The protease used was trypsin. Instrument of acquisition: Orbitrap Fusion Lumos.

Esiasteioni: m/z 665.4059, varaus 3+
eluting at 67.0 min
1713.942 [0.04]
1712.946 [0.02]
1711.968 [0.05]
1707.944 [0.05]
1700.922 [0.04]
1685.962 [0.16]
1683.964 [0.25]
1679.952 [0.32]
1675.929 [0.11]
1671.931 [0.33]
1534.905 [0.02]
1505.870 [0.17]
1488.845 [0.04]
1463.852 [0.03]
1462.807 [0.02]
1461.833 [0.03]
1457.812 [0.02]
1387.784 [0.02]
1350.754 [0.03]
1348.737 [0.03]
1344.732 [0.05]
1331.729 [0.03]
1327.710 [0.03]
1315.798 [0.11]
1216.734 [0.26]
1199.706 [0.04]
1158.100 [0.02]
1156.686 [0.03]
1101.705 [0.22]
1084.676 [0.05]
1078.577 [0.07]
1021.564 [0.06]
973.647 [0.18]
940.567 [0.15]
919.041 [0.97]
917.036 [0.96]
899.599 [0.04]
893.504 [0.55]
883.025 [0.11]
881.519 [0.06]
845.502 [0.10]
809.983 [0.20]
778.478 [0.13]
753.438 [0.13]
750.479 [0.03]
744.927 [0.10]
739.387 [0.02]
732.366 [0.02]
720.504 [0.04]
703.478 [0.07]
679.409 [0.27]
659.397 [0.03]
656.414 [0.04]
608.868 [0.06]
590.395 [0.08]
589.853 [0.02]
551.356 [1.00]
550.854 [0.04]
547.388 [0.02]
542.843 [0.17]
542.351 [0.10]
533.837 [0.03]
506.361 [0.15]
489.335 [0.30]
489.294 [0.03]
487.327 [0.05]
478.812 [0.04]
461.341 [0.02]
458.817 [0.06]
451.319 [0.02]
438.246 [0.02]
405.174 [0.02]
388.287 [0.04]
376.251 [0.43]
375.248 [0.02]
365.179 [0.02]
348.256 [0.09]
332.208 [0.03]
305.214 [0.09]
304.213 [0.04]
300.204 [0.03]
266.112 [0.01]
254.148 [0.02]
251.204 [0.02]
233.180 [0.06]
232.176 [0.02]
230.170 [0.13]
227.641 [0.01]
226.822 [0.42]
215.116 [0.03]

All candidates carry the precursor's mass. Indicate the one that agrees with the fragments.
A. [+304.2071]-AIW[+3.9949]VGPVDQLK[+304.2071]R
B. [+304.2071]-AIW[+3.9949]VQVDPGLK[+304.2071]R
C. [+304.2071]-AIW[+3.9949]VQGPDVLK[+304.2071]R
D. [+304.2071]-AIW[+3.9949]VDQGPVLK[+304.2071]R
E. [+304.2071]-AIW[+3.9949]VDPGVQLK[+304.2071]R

Selected: D, [+304.2071]-AIW[+3.9949]VDQGPVLK[+304.2071]R. Matched fragment ions of the b and y series: 13 for A, 13 for B, 13 for C, 21 for D and 16 for E.

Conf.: 90%
Labelled peaks:
- 254.15: int(GPV)
- 304.21: y2++
- 305.21: whole tag
- 348.26: a1
- 376.25: b1
- 405.17: int(W[+3.9949]VD)
- 458.82: y5++
- 461.34: a2
- 478.81: y6-NH3++
- 487.33: y6++
- 489.34: b2
- 542.84: y7-NH3++
- 551.36: y7++
- 590.40: y2-NH3
- 608.87: y8++
- 659.40: prec-H2O+++
- 679.41: b3
- 703.48: y3-NH3
- 720.50: y3
- 744.93: y10-NH3++
- 750.48: a4
- 753.44: y10++
- 778.48: b4
- 809.98: y11++
- 893.50: b5
- 899.60: y5-NH3
- 973.65: y6
- 1021.56: b6
- 1078.58: b7
- 1084.68: y7-NH3
- 1101.71: y7
- 1199.71: y8-NH3
- 1216.73: y8
- 1315.80: y9
- 1387.78: b10
- 1488.85: y10-NH3
- 1505.87: y10